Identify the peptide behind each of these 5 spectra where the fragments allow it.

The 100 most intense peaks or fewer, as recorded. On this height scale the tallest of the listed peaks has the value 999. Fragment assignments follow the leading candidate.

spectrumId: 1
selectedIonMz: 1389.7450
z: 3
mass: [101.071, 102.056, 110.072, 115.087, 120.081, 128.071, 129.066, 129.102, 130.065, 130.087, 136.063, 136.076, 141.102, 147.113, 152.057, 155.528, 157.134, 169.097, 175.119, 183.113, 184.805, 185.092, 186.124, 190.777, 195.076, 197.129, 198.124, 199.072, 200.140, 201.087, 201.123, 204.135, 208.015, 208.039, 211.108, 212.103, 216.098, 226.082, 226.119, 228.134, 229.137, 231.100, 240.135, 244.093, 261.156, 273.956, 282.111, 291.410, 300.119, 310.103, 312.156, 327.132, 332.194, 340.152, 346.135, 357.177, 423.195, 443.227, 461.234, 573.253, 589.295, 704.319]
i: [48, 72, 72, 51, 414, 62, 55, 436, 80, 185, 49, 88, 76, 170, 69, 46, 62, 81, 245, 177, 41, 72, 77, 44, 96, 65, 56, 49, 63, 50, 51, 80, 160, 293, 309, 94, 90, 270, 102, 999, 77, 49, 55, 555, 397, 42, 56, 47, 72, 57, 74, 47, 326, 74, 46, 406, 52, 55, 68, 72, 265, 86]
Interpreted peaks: none made
Putative peptide: unknown
Measured neutral mass: 4166.213 Da

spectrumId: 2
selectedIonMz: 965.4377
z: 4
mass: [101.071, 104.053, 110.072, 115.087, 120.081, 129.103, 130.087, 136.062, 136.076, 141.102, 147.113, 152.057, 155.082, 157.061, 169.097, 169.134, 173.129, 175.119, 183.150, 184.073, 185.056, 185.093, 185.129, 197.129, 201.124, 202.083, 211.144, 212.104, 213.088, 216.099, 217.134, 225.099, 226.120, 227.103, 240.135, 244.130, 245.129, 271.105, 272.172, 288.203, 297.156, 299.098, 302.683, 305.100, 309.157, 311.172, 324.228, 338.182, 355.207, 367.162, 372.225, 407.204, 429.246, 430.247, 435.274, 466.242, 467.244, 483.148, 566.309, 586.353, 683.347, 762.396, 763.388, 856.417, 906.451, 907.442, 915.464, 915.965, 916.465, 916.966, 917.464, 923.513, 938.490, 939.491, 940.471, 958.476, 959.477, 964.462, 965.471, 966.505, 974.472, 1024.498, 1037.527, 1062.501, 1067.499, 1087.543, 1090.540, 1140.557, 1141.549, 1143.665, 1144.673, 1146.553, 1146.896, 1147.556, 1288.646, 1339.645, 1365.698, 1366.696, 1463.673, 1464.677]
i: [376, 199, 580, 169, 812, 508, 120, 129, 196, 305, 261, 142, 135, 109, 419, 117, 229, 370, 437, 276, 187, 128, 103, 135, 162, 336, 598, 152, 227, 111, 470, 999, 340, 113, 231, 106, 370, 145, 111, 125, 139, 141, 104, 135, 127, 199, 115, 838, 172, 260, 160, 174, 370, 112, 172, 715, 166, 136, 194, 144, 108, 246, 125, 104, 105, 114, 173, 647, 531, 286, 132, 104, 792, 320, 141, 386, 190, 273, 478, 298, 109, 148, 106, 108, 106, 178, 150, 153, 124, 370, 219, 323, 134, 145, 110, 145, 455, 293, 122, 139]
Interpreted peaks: none made
Putative peptide: no peptide assigned
Measured neutral mass: 3857.722 Da

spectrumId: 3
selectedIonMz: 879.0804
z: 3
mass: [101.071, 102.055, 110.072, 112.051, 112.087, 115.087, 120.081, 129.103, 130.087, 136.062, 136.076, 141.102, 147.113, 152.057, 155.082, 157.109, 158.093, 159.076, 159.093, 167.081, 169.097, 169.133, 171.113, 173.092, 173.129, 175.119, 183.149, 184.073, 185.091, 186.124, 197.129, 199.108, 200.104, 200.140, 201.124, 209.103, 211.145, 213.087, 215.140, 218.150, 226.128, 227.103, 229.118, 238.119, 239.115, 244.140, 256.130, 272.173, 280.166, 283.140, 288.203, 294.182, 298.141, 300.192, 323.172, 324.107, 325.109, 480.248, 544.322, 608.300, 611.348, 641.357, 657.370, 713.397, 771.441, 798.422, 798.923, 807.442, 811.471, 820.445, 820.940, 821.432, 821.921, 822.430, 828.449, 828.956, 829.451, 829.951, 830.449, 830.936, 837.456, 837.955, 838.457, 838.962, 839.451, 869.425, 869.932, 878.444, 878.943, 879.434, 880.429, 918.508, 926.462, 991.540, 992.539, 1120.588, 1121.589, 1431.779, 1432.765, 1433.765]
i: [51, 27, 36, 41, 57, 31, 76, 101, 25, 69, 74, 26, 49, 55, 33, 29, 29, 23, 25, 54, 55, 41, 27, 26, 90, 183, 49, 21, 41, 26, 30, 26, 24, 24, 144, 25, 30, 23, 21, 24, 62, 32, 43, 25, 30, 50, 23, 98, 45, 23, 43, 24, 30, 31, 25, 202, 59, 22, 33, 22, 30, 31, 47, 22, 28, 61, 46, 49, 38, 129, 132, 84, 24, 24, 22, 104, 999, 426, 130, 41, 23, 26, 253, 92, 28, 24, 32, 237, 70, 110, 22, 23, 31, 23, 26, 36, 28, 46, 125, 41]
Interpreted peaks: y1 +R = 175.119, b2 +TV = 201.124, b3 +V = 300.192, y1-H2O = 157.109, y1-NH3 = 158.093, a2 = 173.129, Q immonium = 101.071, H immonium = 110.072, R-NH3 immonium = 112.087, Y immonium = 136.076
Putative peptide: TVVATSQPLS(+79.97)PLSAGYHGYNSSYR (confidence 30%)
Measured neutral mass: 2634.219 Da

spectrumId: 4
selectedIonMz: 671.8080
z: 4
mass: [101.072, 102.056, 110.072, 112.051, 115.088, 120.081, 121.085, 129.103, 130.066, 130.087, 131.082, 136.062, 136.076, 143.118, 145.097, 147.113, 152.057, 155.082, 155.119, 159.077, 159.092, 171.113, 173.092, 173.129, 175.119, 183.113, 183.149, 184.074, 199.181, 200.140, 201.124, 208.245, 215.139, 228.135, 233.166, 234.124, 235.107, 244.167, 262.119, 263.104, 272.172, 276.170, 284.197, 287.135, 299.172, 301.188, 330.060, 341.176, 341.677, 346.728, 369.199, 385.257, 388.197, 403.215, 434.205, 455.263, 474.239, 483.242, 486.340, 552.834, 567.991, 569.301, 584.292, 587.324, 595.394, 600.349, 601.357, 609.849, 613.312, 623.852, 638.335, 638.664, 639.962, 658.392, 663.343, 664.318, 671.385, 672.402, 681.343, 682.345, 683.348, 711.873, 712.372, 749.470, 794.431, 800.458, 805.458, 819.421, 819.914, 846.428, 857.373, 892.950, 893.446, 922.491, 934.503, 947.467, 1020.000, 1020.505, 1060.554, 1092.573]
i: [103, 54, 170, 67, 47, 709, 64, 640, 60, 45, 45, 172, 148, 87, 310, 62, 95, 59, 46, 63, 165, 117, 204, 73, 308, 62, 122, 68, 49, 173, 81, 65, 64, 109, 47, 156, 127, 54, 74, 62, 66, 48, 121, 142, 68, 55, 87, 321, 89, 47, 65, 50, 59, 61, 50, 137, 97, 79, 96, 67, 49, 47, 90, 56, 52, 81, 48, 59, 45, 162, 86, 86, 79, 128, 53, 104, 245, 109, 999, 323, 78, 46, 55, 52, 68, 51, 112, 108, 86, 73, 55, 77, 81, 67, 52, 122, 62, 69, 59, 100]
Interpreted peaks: none made
Putative peptide: no confident match
Measured neutral mass: 2683.203 Da

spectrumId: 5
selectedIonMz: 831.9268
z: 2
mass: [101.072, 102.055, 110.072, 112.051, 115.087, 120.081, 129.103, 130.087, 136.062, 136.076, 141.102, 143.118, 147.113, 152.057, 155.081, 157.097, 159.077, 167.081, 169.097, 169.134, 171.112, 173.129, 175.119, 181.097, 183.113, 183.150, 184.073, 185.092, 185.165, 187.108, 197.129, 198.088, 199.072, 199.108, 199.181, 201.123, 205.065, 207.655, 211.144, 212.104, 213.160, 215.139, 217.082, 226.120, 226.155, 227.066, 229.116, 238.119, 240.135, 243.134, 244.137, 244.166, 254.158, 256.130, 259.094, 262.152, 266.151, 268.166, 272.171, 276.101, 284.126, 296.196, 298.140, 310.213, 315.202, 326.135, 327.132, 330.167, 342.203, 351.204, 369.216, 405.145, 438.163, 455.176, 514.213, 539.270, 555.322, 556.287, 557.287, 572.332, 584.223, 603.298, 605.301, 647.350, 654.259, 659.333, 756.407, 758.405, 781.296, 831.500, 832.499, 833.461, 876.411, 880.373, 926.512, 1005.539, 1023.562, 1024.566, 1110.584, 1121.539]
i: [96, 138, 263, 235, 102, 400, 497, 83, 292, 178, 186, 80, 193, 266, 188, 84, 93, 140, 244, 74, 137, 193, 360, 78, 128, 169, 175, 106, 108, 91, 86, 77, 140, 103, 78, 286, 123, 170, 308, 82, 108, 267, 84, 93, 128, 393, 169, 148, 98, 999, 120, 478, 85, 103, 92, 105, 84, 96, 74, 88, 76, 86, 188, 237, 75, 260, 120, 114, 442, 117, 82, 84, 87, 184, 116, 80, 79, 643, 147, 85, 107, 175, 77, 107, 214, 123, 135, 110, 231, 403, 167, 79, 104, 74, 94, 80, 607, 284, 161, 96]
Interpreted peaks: y1 +R = 175.119, y2 +S = 262.152, y6 = 654.259, y11 = 1121.539, b2 +LE = 243.134, b3 +V = 342.203, y6-H3PO4 = 556.287, y8-H3PO4 = 756.407, y10-H3PO4 = 926.512, y11-H3PO4 = 1023.562, y12-H3PO4 = 1110.584, a2 = 215.139, internal PGA = 226.120, internal PGL = 268.166, internal PGLT = 369.216, E immonium = 102.055, b2 isotope = 244.137, y6-H3PO4 isotope = 557.287, y11-H3PO4 isotope = 1024.566
Putative peptide: LEVLSPGLTVPGAS(+79.97)SR (confidence 80%) / LEVLSPGLTVPGASS(+79.97)R (confidence 20%)
The peaks do not settle the modification site.
Taxon: Neurospora crassa
Measured neutral mass: 1661.839 Da

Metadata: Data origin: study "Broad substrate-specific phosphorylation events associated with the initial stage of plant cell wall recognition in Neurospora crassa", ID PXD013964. Species sampled: Neurospora crassa. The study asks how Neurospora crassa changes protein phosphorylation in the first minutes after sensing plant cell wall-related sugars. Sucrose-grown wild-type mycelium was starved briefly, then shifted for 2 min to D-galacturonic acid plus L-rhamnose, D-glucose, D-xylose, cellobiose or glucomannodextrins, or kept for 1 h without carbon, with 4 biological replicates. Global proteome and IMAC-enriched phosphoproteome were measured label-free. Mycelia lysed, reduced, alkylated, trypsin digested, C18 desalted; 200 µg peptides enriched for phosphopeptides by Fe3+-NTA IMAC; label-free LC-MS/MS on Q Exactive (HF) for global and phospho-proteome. Cleavage enzyme: trypsin.